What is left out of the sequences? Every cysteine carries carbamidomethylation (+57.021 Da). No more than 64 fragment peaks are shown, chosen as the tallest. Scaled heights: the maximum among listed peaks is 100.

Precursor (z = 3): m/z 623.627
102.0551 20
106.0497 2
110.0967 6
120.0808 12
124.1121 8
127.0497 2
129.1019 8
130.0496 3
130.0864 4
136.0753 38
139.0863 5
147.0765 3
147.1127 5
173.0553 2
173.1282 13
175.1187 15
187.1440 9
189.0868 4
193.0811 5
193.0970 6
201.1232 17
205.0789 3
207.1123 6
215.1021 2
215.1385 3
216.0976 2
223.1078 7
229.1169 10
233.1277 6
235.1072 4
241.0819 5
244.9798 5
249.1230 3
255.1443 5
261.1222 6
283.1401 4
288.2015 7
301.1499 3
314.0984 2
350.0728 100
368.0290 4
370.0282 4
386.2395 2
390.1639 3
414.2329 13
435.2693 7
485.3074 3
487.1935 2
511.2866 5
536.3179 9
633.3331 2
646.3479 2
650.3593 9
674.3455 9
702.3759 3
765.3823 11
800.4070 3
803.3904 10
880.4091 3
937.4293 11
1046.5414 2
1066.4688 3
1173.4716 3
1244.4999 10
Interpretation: KGDLPYEEGDDNTFIR
Certainty: 99%
Modifications: none | Theoretical neutral mass: 1867.8588 Da | Share of listed intensity explained: 39% | Backbone bonds with an ion: 13 of 15 | Precursor neutral mass: 1867.859 Da | Stretches of unproven order: K1-D3
Peaks accounted for: 102.0551 immonium E; 120.0808 immonium F; 136.0753 immonium Y; 175.1187 y1+; 283.1401 b3-H2O+; 288.2015 y2+; 301.1499 b3+; 386.2395 a4+; 390.1639 PYE internal; 414.2329 b4+; 435.2693 y3+; 511.2866 b5+; 536.3179 y4+; 633.3331 y5-NH3+; 650.3593 y5+; 674.3455 b6+; 765.3823 y6+; 803.3904 b7+; 880.4091 y7+; 937.4293 y8+; 1066.4688 y9+

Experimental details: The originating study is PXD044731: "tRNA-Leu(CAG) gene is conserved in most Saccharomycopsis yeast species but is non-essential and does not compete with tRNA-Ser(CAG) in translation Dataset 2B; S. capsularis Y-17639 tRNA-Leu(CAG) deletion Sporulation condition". Derived from Saccharomycopsis capsularis. Conditions of this sample: strain: NRRL Y-17639; genotype: tRNA-Leu(CAG) deletion; material: cells; treatment: sporulation condition; medium: YM agar; time: 24 days at 25 °C. The sample was digested using trypsin. Recorded on Q Exactive. Note that fragments of known charge are reported as if singly charged.